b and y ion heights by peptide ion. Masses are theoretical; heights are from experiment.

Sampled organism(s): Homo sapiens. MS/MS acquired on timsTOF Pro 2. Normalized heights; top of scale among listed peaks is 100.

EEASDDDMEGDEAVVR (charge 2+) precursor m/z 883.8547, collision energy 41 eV
```text
259.092  100 b2+
444.293  70 y4+
573.336  88 y5+
745.384  42 y7+
874.427  56 y8+
1005.467  95 y9+
1120.494  48 y10+
1437.580  42 y13+
```

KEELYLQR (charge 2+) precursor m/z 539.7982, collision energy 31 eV
```text
258.145  35 b2+
387.187  66 b3+
416.262  82 y3+
579.325  51 y4+
663.335  46 b5+
692.409  50 y5+
821.452  100 y6+
904.477  50 b7+
950.494  28 y7+
```

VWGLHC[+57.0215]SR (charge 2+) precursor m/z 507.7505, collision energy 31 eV
```text
286.155  26 b2+
422.182  41 y3+
559.241  63 y4+
672.325  12 y5+
729.346  100 y6+
915.425  36 y7+
```

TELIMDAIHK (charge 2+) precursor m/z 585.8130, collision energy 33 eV
```text
231.098  29 b2+
284.172  24 y2+
344.182  42 b3+
397.256  23 y3+
468.293  37 y4+
583.320  100 y5+
714.360  38 y6+
774.370  31 b7+
827.444  13 y7+
940.528  41 y8+
1024.513  28 b9+
```

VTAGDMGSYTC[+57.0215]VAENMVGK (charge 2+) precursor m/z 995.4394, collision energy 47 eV
```text
303.203  42 y3+
329.182  44 b4+
434.243  62 y4+
444.209  19 b5+
548.286  71 y5+
575.249  61 b6+
632.271  29 b7+
677.329  75 y6+
719.303  68 b8+
748.366  88 y7+
847.434  100 y8+
882.366  73 b9+
1007.465  31 y9+
1108.513  42 y10+
1242.513  52 b12+
1271.576  37 y11+
1313.550  45 b13+
1358.608  50 y12+
1415.629  25 y13+
```

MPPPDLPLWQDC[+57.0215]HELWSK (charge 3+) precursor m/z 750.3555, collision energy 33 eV
```text
480.224  100 y7++
533.308  80 y4+
537.737  86 y8++
751.348  51 y11++
799.410  48 y6+
799.875  19 y12++
861.454  50 b8+
962.457  74 y15++
1010.983  45 y16++
1450.649  57 b12+
```

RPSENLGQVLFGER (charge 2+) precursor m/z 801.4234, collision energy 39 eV
```text
361.183  91 y3+
470.236  100 b4+
584.279  61 b5+
621.336  27 y5+
697.363  61 b6+
720.404  52 y6+
754.384  51 b7+
848.462  59 y7+
882.443  55 b8+
905.484  32 y8+
981.511  30 b9+
1094.595  46 b10+
1241.664  7 b11+
1348.686  43 y12+
1445.738  73 y13+
```

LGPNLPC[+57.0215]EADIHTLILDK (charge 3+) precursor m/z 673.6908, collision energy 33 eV
```text
375.224  31 y3+
382.208  35 b4+
420.253  36 y7++
476.795  35 y8++
488.308  32 y4+
495.293  24 b5+
534.308  37 y9++
601.392  36 y5+
634.348  6 y11++
659.316  27 b12++
702.440  100 y6+
714.364  43 y12++
752.376  32 b7+
762.890  69 y13++
819.432  17 y14++
839.499  15 y7+
879.466  42 b16++
881.419  37 b8+
924.980  27 y16++
952.583  21 y8+
1067.483  3 b10+
1067.609  27 y9+
1138.647  16 y10+
1267.689  21 y11+
1427.720  8 y12+
```

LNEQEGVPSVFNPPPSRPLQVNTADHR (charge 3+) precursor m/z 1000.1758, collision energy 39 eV
```text
312.178  66 y2+
614.278  51 b5+
671.299  40 b6+
770.368  46 b7+
794.421  76 y14++
842.948  93 y15++
867.421  46 b8+
1115.080  100 y20++
1164.614  39 y21++
1193.125  57 y22++
1257.646  60 y23++
1314.632  35 b12+
```